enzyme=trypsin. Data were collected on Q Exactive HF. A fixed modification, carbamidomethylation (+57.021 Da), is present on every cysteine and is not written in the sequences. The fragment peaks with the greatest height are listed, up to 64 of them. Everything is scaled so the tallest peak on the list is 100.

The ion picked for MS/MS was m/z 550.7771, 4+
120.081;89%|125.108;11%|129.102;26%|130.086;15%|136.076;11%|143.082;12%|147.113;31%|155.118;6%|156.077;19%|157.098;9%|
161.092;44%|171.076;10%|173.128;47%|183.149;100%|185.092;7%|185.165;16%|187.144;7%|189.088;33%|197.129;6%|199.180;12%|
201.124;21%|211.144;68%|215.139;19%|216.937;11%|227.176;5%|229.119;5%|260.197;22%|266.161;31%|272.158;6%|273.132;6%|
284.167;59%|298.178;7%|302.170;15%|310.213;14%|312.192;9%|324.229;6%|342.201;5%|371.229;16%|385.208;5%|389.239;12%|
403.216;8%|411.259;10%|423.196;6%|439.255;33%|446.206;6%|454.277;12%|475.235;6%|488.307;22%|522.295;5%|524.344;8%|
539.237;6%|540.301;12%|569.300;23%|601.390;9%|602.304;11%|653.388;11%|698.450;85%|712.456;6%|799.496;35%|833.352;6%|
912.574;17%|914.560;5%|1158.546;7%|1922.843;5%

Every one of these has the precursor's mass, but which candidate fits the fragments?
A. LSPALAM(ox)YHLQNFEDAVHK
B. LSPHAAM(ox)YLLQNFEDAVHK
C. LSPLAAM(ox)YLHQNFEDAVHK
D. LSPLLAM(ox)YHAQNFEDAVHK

Option D, LSPLLAM(ox)YHAQNFEDAVHK. b and y ions matched in the spectrum: 6 for A, 6 for B, 7 for C and 9 for D.

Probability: 99%
Matched peaks:
m/z 120.08: imm. F
m/z 129.10: y1-H2O
m/z 130.09: y1-NH3
m/z 136.08: imm. Y
m/z 147.11: y1
m/z 173.13: a2
m/z 201.12: b2
m/z 266.16: y2-H2O
m/z 284.17: y2
m/z 298.18: b3
m/z 324.23: internal-PLL
m/z 411.26: b4
m/z 423.20: internal-DAVH
m/z 454.28: y4
m/z 524.34: b5
m/z 569.30: y5
m/z 1158.55: y10
Probably mixed in: TSLTPLVELK (2+), giving b2 189.09, y2 260.20, b3 302.17, y3 389.24, b4 403.22, y4 488.31, y5 601.39, y7 799.50, y8 912.57